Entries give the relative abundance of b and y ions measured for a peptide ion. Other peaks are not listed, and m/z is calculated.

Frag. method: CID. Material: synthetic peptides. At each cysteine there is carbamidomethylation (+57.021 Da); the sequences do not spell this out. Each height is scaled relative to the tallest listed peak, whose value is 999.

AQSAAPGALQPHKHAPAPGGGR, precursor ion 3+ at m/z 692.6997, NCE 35
429.209 40 b5
591.318 40 y12++
611.326 80 y7
629.339 20 b13++
654.321 20 b8
655.347 20 y13++
682.363 40 y8
711.889 20 y14++
733.387 80 b15++
747.408 30 y15++
775.919 40 y16++
819.422 20 y9
824.445 999 y17++
859.964 110 y18++
895.463 180 b10
938.998 559 y20++

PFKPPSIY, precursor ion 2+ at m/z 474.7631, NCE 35
182.081 430 y1
245.128 240 b2
284.168 10 b5++
295.165 150 y2
327.684 70 b6++
352.703 40 y6++
373.223 100 b3
382.197 60 y3
384.226 999 b7++
426.237 20 y7++
479.250 20 y4
567.329 20 b5
576.303 410 y5
654.361 150 b6
704.398 839 y6
767.445 529 b7
851.466 410 y7

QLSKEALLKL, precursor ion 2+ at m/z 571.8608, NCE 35
242.150 305 b2
260.197 611 y2
329.182 28 b3
373.281 222 y3
385.724 28 b7++
407.773 28 y7++
442.266 139 b8++
451.289 83 y8++
457.277 83 b4
486.365 111 y4
506.314 999 b9++
507.832 111 y9++
557.402 250 y5
657.357 55 b6
686.445 139 y6
770.441 333 b7
814.540 83 y7
883.525 638 b8
901.572 527 y8
1011.620 28 b9

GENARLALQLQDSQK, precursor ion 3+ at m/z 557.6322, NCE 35
187.071 50 b2
275.171 10 y2
301.114 10 b3
303.148 20 y5++
356.690 90 b7++
359.690 100 y6++
362.203 70 y3
372.151 20 b4
413.233 310 b8++
423.719 130 y7++
477.230 999 y4
480.261 120 y8++
515.780 30 y9++
528.253 40 b5
533.804 589 b10++
572.322 20 y10++
597.833 130 b11++
605.289 400 y5
641.337 50 b6
650.373 40 y11++
655.347 120 b12++
685.891 50 y12++
698.863 40 b13++
712.374 140 b7
718.373 350 y6
742.913 500 y13++
762.892 320 b14++
825.458 140 b8
846.432 170 y7
953.516 110 b9
959.516 50 y8
1066.600 20 b10

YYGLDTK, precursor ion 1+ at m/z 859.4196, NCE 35
248.160 140 y2
327.134 300 b2
363.187 320 y3
384.155 420 b3
476.271 130 y4
497.239 170 b4
533.293 949 y5
612.266 999 b5
696.356 260 y6
713.314 400 b6

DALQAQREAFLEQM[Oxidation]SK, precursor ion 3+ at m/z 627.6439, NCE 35
187.071 10 b2
234.145 20 y2
255.123 10 y4++
300.155 60 b3
319.644 10 y5++
376.186 120 y6++
381.180 80 y3
392.209 20 b7++
428.214 60 b4
449.721 180 y7++
456.730 110 b8++
485.239 50 y8++
492.249 370 b9++
499.251 50 b5
509.239 270 y4
549.760 10 y9++
565.783 999 b10++
638.281 549 y5
686.846 340 b12++
691.840 140 y11++
727.359 380 y12++
751.365 549 y6
783.411 40 b7
791.388 420 y13++
824.393 210 b14++
847.930 150 y14++
867.909 260 b15++
883.449 10 y15++
898.434 320 y7
912.453 40 b8
969.471 50 y8
983.490 200 b9
1130.559 120 b10
1243.643 20 b11

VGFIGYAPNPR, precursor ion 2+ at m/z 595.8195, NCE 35
272.172 40 y2
304.166 210 b3
386.215 10 y3
417.250 160 b4
444.240 40 y8++
474.271 110 b5
483.267 529 y4
517.775 100 y9++
546.285 50 y10++
554.305 390 y5
637.334 200 b6
708.372 300 b7
717.368 320 y6
774.389 999 y7
887.473 170 y8
919.467 40 b9
1091.563 10 y10

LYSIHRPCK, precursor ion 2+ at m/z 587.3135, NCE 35
277.155 250 b2
307.143 30 y2
349.182 140 y5++
364.187 250 b3
385.719 70 b6++
404.196 440 y3
405.724 130 y6++
449.240 999 y7++
477.271 20 b4
514.261 170 b8++
530.771 350 y8++
560.297 669 y4
614.330 230 b5
697.356 979 y5
770.431 659 b6
810.440 240 y6
867.484 10 b7
897.472 649 y7
1027.514 50 b8
1060.536 20 y8

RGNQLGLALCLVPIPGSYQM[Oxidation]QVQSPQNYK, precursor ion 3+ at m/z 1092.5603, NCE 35
424.219 20 y3
542.290 40 b10++
569.315 20 b5
598.832 60 b11++
626.337 20 b6
648.366 60 b12++
649.330 120 y5
696.893 40 b13++
736.362 120 y6
739.421 40 b7
753.435 40 b14++
765.356 10 y12++
808.872 20 y13++
810.458 70 b8
830.472 10 b16++
864.421 80 y7
885.909 999 y15++
923.542 70 b9
942.451 10 y16++
955.519 30 b18++
963.489 40 y8
990.978 769 y17++
1019.549 20 b19++
1040.512 140 y18++
1083.573 30 b10
1157.096 20 b21++
1177.069 20 y20++
1196.657 80 b11
1206.630 80 b22++
1233.611 20 y21++
1238.583 40 y10
1270.659 130 b23++
1295.725 500 b12
1314.175 150 b24++
1366.642 30 y11
1426.731 20 b26++
1483.752 20 b27++
1505.862 310 b14
1565.284 30 b28++
1673.759 10 y14
1770.812 130 y15
1980.948 80 y17

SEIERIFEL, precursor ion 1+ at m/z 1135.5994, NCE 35
330.166 10 b3
459.209 50 b4
615.310 310 b5
677.398 500 y5
728.394 80 b6
806.441 150 y6
875.462 190 b7
919.525 999 y7
1004.505 979 b8
1048.567 20 y8